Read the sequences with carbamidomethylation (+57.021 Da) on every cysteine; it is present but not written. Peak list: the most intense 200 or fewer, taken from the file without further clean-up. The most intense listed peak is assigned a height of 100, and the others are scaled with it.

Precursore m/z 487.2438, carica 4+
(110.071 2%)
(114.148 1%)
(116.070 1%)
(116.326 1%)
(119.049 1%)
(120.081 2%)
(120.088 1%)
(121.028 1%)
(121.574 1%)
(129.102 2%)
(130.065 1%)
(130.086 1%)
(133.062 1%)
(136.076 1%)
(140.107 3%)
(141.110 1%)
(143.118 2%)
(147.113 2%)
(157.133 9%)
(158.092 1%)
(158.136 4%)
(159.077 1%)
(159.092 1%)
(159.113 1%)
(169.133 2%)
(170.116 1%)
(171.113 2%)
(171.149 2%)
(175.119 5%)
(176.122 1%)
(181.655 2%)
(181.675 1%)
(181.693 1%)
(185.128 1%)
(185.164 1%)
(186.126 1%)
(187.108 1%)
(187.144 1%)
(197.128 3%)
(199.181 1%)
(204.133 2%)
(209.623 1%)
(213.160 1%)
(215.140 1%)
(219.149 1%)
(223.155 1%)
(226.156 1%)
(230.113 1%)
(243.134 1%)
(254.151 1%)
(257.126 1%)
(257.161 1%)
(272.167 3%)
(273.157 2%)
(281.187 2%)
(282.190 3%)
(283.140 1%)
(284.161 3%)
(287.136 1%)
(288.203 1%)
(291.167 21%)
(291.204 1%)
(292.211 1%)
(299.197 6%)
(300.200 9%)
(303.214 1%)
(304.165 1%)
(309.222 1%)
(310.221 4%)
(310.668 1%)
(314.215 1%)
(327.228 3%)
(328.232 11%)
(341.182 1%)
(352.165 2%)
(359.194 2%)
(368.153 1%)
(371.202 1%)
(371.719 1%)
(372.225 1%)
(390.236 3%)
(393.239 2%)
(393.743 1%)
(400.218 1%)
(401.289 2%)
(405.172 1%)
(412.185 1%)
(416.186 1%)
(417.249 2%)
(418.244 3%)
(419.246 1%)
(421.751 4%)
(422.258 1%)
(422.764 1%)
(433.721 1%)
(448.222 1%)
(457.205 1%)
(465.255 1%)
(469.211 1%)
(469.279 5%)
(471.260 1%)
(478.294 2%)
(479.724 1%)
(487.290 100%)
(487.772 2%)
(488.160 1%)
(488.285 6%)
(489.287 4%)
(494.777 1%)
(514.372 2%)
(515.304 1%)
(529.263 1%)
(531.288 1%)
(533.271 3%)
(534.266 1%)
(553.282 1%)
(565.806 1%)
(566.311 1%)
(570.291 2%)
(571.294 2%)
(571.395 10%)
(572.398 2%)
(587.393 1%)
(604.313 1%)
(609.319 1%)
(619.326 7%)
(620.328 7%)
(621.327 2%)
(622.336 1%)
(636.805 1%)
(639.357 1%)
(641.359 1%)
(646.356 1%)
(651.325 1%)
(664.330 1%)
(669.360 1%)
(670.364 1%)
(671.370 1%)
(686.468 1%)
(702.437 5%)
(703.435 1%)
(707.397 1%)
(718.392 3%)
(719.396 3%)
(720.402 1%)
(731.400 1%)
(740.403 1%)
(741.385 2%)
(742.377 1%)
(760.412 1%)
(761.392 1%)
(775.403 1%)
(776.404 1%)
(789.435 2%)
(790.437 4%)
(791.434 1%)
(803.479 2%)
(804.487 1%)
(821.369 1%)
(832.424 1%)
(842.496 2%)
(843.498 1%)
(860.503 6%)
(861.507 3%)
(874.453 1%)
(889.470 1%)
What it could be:
1) DVHIGPSDHVGWLDDRK	0.90
Elemental formula: C85H128N26O27; Matched intensity: 9%; Bonds covered: 13 of 16
Assignments: y1 +K (147.113), y2 +R (303.214), y3 +D (418.244), y3^2 (209.623), y4 +D (533.271), y5 +L (646.356), y6 +W (832.424), y7 +G (889.470), y8^2 +V (494.777), y11^2 +SDH (664.330), y15^4 (433.721), b3 +DVH (352.165), b4 +I (465.255), b6 +GP (619.326), b8 +SD (821.369), b9^2 +H (479.724), b10^2 +V (529.263), y1-H2O (129.102), y1-NH3 (130.086), a2 (187.108), imm H (110.071), imm W (159.092), y3+i (419.246)
Probably co-isolated: IAEGAGAVAVMALER (3+), giving y1 (175.119), b2 (185.128), y2 (304.165), y3 (417.249), y4 (488.285), b7 (570.291), b8 (669.360), y6 (718.392), b9 (740.403), y7 (789.435)

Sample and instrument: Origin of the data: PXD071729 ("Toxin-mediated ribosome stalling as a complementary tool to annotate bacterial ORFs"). Sample source (organism): Mycobacterium tuberculosis H37Rv. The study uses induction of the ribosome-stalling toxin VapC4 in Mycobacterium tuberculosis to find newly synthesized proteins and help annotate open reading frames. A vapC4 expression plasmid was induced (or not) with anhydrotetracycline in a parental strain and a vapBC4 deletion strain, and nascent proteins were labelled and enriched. Proteolytic enzyme: trypsin. Instrument: Orbitrap Eclipse.